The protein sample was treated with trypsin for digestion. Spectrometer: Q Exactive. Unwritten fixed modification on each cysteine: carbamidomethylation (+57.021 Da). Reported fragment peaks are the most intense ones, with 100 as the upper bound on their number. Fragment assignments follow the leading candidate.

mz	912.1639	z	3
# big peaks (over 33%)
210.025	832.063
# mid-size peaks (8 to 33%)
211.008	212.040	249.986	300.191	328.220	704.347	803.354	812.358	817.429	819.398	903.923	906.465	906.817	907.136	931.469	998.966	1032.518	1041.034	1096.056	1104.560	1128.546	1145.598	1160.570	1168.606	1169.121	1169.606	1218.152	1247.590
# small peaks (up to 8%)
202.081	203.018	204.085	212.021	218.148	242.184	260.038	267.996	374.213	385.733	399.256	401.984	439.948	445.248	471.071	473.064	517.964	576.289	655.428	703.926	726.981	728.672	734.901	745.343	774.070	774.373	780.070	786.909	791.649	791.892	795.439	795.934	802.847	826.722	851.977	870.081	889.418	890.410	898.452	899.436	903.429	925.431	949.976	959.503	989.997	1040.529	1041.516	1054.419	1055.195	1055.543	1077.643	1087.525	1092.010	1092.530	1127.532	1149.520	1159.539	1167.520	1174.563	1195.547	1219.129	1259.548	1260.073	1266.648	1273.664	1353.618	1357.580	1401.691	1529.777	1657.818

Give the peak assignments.
b3	300.191
y3	374.213
b4	399.256
y4	445.248
y5	576.289
y6	704.347
b14 2+	795.439
b14 2+ iso1	795.934
y7	817.429
b15 2+	851.977
y8	931.469
y17 2+	989.997
y9	1032.518
y18 2+	1040.529
y18 2+ iso1	1041.034
b10	1077.643
y19-NH3 2+	1096.056
y19 2+	1104.560
y10	1145.598
y20 2+	1168.606
y21 2+	1218.152
y11	1273.664
y13	1529.777
y14	1657.818

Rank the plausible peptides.
SVLVKQTIAHQQQQLTNLQMAAQR
Estimated confidence: 99%

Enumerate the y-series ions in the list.
y3, y4, y5, y6, y7, y8, y9, y10, y11, y13, y14, y17, y18, y19, y20 and y21.

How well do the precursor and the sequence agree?
The calculated m/z is 912.1642, so the error is -0.3 ppm.

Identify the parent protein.
Isoform 2 of Poly(U)-binding-splicing factor PUF60 (PUF60, Q9UHX1-2, Homo sapiens), residues 81 to 104 (not unique: other genes encoding it, 1).

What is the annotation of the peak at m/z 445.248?
That's y4 at m/z 445.248, in other words the last 4 residues (AAQR), charge 1+.